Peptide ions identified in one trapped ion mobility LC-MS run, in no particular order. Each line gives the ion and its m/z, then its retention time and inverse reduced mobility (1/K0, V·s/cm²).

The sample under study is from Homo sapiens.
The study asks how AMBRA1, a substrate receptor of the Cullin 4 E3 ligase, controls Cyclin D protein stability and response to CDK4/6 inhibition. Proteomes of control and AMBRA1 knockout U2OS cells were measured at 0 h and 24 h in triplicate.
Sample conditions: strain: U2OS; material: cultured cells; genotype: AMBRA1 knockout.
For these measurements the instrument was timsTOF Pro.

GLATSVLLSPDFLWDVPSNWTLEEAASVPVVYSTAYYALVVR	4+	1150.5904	47.0	1.254
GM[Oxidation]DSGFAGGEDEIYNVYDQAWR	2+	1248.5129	26.9	1.263
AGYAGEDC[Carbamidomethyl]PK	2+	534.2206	2.4	0.862
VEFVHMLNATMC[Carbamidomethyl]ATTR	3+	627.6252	23.1	0.874
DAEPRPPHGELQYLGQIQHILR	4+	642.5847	24.9	0.929
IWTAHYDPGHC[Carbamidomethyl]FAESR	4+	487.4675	15.9	0.855
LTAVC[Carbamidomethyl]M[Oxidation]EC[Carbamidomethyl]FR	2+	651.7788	13.3	0.949
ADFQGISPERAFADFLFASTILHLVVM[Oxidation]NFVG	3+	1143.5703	47.2	1.152
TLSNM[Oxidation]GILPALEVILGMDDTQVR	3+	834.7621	42.9	1.067
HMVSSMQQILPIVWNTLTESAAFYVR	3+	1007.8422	45.2	1.045
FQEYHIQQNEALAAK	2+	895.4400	14.5	1.172
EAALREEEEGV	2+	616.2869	9.7	0.898
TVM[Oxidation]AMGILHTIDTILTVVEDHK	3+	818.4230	43.8	1.050
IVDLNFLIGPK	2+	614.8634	29.1	0.937
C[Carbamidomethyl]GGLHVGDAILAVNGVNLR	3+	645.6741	24.8	0.958
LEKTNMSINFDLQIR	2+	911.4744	26.5	1.140
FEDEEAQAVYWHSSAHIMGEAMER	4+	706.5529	22.3	0.950
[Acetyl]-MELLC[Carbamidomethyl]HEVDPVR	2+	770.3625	26.5	1.041
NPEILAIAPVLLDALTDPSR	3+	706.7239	43.3	1.004
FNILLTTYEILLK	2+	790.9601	41.1	1.084
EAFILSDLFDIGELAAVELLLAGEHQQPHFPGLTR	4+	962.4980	47.0	1.110
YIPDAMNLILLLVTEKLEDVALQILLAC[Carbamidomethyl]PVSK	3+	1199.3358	47.2	1.209
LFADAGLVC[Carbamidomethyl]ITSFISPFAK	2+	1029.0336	39.6	1.209
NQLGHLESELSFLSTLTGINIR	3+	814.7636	38.7	1.074
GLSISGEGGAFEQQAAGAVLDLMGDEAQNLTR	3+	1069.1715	39.8	1.084
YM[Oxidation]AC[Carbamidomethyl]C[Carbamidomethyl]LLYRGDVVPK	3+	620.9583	19.1	0.906